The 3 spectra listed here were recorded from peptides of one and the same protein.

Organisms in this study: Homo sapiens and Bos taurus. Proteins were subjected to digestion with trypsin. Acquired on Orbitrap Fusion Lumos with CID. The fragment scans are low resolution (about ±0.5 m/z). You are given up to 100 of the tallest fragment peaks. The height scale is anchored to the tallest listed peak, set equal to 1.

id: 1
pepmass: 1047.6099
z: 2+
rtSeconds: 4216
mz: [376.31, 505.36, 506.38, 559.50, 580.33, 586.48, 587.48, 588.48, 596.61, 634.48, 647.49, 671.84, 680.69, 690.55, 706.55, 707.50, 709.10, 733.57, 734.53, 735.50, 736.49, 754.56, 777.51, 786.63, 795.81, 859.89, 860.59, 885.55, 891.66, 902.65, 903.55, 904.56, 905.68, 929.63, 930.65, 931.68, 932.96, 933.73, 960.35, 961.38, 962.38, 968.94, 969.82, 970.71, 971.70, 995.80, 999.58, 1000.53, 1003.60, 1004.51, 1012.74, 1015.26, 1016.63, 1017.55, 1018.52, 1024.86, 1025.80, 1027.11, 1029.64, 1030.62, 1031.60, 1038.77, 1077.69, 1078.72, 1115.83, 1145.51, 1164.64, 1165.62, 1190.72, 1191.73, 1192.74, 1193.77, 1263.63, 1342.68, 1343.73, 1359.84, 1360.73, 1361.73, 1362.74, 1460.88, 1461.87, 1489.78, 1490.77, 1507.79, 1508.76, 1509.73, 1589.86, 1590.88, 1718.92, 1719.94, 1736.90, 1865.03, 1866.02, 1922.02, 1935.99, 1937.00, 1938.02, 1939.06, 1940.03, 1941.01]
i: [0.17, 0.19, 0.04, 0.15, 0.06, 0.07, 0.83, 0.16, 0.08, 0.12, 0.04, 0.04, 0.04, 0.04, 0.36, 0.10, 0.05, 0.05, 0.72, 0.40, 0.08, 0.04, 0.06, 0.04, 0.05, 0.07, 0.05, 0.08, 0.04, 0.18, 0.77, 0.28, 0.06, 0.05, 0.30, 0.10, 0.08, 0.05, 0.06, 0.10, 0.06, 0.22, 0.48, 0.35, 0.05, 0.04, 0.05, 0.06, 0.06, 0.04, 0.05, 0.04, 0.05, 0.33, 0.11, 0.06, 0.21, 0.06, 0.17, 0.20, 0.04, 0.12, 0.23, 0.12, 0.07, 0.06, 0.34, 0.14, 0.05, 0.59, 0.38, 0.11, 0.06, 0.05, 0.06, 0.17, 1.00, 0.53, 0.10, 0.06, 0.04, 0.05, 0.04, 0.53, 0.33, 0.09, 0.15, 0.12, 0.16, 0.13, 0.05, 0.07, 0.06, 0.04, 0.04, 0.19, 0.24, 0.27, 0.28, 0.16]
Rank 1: (+229.16)-K(+229.16)FPVFNPATEEK(+229.16) (99%)
Fragment annotation:
y10 1360.73
b1 587.48
y6 903.55
b2 734.53
b6 1191.73
y11 1507.79
y10 13C 1361.73
b6 13C 1192.74
a2 706.55
y8 1164.64
y11 13C 1508.76
y7 1017.55
b4 930.65
y6 13C 904.56
b5 1077.69
y2 505.36
a4 902.65
y1 376.31
b8 1359.84
b11 1718.92
b1 13C 588.48
b10 1589.86
a1 559.50
y8 13C 1165.62
b11 13C 1719.94
prec-H2O++ 1038.77
y3 634.48
b10 13C 1590.88
b5 13C 1078.72
y7 13C 1018.52
b4 13C 931.68
b6++ 596.61
y6-H2O 885.55
y10-NH3 1343.73
y7-NH3 1000.53
b9 1460.88
y9 1263.63
y11-H2O 1489.78
y7-H2O 999.58
b9 13C 1461.87
y11++ 754.56
y2 13C 506.38

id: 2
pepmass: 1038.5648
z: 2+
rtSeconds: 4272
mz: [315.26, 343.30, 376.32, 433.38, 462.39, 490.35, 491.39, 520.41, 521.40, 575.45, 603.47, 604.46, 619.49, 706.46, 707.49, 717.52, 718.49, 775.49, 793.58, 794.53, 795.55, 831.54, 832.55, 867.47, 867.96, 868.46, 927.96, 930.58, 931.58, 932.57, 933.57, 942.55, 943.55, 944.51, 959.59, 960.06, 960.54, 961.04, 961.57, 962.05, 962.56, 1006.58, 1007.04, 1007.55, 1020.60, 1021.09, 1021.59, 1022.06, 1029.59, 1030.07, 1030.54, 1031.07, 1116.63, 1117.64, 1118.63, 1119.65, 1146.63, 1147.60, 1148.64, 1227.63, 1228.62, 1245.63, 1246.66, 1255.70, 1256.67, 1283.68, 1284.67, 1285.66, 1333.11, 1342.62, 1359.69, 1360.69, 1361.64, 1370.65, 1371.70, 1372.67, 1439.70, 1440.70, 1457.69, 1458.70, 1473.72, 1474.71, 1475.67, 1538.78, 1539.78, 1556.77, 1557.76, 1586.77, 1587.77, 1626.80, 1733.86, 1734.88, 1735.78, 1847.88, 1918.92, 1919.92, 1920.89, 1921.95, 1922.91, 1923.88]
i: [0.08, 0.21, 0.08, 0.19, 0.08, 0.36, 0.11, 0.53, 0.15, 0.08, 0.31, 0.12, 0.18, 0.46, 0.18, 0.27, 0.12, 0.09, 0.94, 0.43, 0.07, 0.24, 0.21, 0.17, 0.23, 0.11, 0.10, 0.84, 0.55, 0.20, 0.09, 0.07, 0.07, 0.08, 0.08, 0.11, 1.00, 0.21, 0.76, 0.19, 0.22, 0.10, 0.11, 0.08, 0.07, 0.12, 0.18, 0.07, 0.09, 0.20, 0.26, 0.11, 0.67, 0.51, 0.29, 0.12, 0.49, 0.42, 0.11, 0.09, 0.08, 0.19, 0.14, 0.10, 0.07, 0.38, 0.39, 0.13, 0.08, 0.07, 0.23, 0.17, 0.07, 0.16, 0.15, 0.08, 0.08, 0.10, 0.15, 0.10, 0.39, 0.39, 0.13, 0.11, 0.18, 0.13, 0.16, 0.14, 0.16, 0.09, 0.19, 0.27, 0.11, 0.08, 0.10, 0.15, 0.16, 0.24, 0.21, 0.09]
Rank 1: (+229.16)-IFINNEWHSSVSGK(+229.16) (99%)
Fragment annotation:
b6 960.54
y6 793.58
y7 930.58
y8 1116.63
y7 13C 931.58
y3 520.41
y8 13C 1117.64
b7 1146.63
y5 706.46
y6 13C 794.53
b7 13C 1147.60
y11 1473.72
y11 13C 1474.71
b8 1283.68
b2 490.35
b3 603.47
b4 717.52
b5 831.54
y10 1359.69
b1 343.30
y2 433.38
y13 1733.86
y9 1245.63
y4 619.49
b11-NH3 1539.78
y5 13C 707.49
y13++ 867.47
y10 13C 1360.69
b9 1370.65
y12 13C 1587.77
b9 13C 1371.70
b10 1457.69
y3 13C 521.40
y12 1586.77
y9 13C 1246.66
b11 1556.77
b4 13C 718.49
b3 13C 604.46
b11-H2O 1538.78
b2 13C 491.39
a8 1255.70
b10-NH3 1440.70
b10 13C 1458.70
prec-H2O++ 1029.59
y9-H2O 1227.63
b12-NH3 1626.80
y6-H2O 775.49
a2 462.39
b10-H2O 1439.70
y1 376.32
a1 315.26
a3 575.45
y10-NH3 1342.62
b6-H2O 942.55

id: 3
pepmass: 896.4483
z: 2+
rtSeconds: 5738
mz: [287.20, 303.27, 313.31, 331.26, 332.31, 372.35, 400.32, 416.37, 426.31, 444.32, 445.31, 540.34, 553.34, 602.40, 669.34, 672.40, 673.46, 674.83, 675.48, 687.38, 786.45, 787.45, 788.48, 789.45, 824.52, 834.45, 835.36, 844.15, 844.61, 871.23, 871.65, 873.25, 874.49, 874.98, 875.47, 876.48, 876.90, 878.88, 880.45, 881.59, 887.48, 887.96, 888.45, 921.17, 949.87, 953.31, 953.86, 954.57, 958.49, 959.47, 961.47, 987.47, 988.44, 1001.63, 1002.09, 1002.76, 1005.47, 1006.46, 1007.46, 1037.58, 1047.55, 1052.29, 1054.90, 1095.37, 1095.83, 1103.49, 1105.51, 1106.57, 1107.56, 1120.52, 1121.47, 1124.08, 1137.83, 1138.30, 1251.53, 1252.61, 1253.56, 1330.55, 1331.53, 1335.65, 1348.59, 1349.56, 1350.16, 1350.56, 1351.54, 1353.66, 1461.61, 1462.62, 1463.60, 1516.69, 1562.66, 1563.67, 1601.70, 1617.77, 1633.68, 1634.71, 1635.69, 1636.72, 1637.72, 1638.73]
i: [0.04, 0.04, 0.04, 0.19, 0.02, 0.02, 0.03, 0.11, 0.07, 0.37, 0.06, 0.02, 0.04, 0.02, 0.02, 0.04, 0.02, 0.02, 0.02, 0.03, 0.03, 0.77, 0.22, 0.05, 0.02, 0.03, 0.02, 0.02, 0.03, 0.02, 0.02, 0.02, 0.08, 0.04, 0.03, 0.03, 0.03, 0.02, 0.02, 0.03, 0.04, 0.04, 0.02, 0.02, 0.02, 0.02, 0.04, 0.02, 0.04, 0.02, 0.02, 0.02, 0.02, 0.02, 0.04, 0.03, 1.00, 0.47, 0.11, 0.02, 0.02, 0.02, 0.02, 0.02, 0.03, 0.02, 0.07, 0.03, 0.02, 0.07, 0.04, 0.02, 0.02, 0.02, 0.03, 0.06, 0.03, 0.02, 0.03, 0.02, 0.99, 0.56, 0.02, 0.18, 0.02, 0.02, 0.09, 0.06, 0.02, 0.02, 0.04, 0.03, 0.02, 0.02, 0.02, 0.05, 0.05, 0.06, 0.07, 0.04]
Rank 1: (+229.16)-TIPMDGNFFTYTR (99%)
Fragment annotation:
y8 1005.47
y11 1348.59
b5 787.45
y11 13C 1349.56
y8 13C 1006.46
b2 444.32
b5 13C 788.48
b1 331.26
a2 416.37
y12 1461.61
b2-H2O 426.31
y9 1120.52
b8 1105.51
y12 13C 1462.62
b2 13C 445.31
b9 1252.61
b7 958.49
prec-H2O++ 887.48
y9 13C 1121.47
a1 303.27
b4 672.40
y11-NH3 1331.53
b9 13C 1253.56
y6 834.45
y5 687.38
y10 1251.53
b8 13C 1106.57
y8-NH3 988.44
b10 1353.66
b12 1617.77
y11-H2O 1330.55
y8-H2O 987.47
b7 13C 959.47
y5-H2O 669.34
y6 13C 835.36
b11 1516.69
b10-H2O 1335.65
b4 13C 673.46

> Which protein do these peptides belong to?
Aldehyde dehydrogenase 1A1 (ALDH1A1, P48644, Bos taurus).

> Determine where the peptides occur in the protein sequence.
IFINNEWHSSVSGK (23-36), KFPVFNPATEEK (37-48), TIPMDGNFFTYTR (144-156).

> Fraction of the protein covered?
The protein has 501 residues and they cover 39 of them (8%).